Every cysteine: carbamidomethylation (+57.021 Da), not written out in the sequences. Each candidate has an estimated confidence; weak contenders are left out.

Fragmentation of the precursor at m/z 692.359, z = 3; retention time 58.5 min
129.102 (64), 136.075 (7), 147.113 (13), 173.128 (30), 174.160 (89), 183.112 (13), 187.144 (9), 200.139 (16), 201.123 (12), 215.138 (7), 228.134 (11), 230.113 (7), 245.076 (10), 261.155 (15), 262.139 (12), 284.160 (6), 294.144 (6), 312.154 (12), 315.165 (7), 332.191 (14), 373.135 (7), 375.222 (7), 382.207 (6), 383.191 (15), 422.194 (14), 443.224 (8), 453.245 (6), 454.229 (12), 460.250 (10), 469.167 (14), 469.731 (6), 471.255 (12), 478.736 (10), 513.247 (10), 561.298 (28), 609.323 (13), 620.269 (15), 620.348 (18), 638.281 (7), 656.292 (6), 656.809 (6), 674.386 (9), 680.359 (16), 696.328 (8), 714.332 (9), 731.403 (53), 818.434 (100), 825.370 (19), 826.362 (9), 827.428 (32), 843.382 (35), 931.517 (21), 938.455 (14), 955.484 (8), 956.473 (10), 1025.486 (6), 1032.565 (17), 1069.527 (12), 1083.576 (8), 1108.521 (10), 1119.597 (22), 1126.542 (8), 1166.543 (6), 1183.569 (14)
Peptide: QVTAAQDELSTLSGITQANK (prob. 99%)
Modifications: none
Formula: C86H147N25O34
Monoisotopic mass: 2074.0542 Da
Explained intensity: 60%
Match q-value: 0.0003
Neutral mass: 2074.055 Da
Stretches of unproven order: Q1-V2, T3-A5, Q6-E8
Fragment annotation: 129.10 (y1-H2O) | 147.11 (y1) | 187.14 (int TL-CO) | 200.14 (a2) | 215.14 (int TL) | 228.13 (b2) | 230.11 (int TQ) | 245.08 (int DE) | 261.16 (y2) | 312.15 (b3-NH3) | 315.17 (y3-NH3) | 332.19 (y3) | 373.14 (int QDE) | 382.21 (b4-H2O) | 383.19 (b4-NH3) | 443.22 (y4-NH3) | 453.25 (b5-H2O) | 454.23 (b5-NH3) | 460.25 (y4) | 471.26 (b5) | 561.30 (y5) | 674.39 (y6) | 696.33 (b7-H2O) | 731.40 (y7) | 818.43 (y8) | 825.37 (b8-H2O) | 826.36 (b8-NH3) | 843.38 (b8) | 931.52 (y9) | 938.46 (b9-H2O) | 956.47 (b9) | 1025.49 (b10-H2O) | 1032.57 (y10) | 1119.60 (y11) | 1126.54 (b11-H2O)
Apparently also in the isolation window: SLNNQFASFIDK (2+), giving 201.12 (b2) | 262.14 (y2) | 375.22 (y3) | 609.32 (y5) | 680.36 (y6) | 827.43 (y7) | 955.48 (y8) | 1069.53 (y9) | 1183.57 (y10)

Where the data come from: The peptides result from digestion with trypsin. Tandem mass spectra were obtained on Q Exactive HF.